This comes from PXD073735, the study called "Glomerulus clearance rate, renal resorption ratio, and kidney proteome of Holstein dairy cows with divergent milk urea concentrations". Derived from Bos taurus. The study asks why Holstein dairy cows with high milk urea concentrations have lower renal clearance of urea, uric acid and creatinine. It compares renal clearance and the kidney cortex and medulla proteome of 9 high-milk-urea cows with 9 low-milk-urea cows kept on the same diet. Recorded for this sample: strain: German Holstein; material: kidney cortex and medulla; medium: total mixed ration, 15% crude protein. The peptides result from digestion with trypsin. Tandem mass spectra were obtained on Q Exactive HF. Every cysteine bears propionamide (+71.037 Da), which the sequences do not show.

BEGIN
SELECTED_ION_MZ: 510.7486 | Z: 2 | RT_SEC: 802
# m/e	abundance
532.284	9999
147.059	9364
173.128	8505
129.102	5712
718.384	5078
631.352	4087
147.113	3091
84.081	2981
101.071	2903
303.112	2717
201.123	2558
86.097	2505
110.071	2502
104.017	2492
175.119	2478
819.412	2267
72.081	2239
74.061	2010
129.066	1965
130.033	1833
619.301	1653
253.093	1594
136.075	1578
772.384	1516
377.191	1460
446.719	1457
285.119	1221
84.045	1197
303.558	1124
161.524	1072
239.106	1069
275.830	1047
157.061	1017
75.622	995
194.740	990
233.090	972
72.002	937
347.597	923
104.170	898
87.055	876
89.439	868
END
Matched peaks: {"y1": 175.119, "y5": 532.284, "y6": 631.352, "y7": 718.384, "y8++": 446.719, "b2": 129.066, "b3": 303.112, "a2": 101.071, "imm. V": 72.081, "imm. N": 87.055}
Match: GACSVGSNVR
Estimated probability: 99%
Modified residues: only the fixed ones | Molecular formula: C39H69N15O15S | Calculated monoisotopic mass: 1019.4818 Da | Mass error: +0.8 ppm | Matched intensity: 33% | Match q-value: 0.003